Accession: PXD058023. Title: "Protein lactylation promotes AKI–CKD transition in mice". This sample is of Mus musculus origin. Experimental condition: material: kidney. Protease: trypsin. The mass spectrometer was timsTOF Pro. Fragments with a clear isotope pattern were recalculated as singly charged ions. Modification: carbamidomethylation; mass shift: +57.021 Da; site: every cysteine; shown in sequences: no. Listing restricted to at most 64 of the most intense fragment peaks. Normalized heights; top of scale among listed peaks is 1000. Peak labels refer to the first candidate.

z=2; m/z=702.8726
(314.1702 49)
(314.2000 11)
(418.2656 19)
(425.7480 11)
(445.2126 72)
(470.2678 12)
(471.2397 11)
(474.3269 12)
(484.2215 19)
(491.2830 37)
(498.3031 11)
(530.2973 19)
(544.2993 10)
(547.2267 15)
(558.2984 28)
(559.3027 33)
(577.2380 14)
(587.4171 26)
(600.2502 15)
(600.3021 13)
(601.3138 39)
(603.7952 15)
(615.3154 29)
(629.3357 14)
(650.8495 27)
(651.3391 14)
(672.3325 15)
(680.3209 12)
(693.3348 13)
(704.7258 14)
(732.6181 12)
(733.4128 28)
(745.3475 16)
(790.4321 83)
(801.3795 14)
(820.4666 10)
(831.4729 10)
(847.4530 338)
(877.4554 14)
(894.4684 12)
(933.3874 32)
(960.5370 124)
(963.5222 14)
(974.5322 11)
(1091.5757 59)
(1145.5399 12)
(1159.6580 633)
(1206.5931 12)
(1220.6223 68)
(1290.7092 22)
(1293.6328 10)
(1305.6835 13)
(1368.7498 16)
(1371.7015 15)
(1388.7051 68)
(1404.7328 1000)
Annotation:
- 314.1702: b3
- 445.2126: b4
- 491.2830: y4
- 530.2973: a5
- 558.2984: b5
- 615.3154: b6
- 672.3325: b7
- 733.4128: y6
- 790.4321: y7
- 801.3795: b8
- 847.4530: y8
- 960.5370: y9
- 1091.5757: y10
- 1220.6223: y11
- 1404.7328: precursor
Rank 1: AIEMLGGELGSK[Lactyl]K (0.80); alternatively AIEMLGGELGSKK[Lactyl] (0.05)
Source protein: Fumarate hydratase, mitochondrial (Fh, P97807)
Residues: 158-170
Neutral mass: 1403.731 Da